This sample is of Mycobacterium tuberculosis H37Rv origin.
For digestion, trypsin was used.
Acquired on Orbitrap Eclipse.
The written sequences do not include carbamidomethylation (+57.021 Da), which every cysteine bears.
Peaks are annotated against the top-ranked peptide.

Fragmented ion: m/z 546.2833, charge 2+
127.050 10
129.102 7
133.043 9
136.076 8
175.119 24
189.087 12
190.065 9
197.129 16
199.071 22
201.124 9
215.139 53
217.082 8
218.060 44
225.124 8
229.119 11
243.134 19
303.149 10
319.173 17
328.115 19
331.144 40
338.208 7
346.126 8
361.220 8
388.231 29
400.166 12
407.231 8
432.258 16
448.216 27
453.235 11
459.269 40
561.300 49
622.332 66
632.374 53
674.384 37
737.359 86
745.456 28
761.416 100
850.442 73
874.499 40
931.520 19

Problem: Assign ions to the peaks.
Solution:
| m/z | ion |
|---|---|
| 175.12 | y1 +R |
| 319.17 | y3 +SG |
| 448.22 | y4 +E |
| 561.30 | y5 +I |
| 674.38 | y6 +L |
| 761.42 | y7 +S |
| 874.50 | y8 +L |
| 931.52 | y9 +G |
| 218.06 | b2 +CG |
| 331.14 | b3 +L |
| 400.17 | b4-18 |
| 133.04 | a1 |
| 190.07 | a2 |
| 303.15 | a3 |
| 189.09 | internal ES-28 |
| 199.07 | internal ES-18 |
| 201.12 | internal LS |
| 215.14 | internal IE-28 |
| 217.08 | internal ES |
| 225.12 | internal IE-18 |
| 243.13 | internal IE |

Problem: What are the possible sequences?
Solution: CGLSLIESGR
Match confidence: 90%

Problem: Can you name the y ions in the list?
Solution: y1, y3, y4, y5, y6, y7, y8 and y9.

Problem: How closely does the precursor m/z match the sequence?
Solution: Theoretical m/z = 546.2793, thus error = +7.3 ppm.

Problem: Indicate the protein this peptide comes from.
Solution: Crossover junction endodeoxyribonuclease RuvC (ruvC, P9WGV9), residues 13 to 22.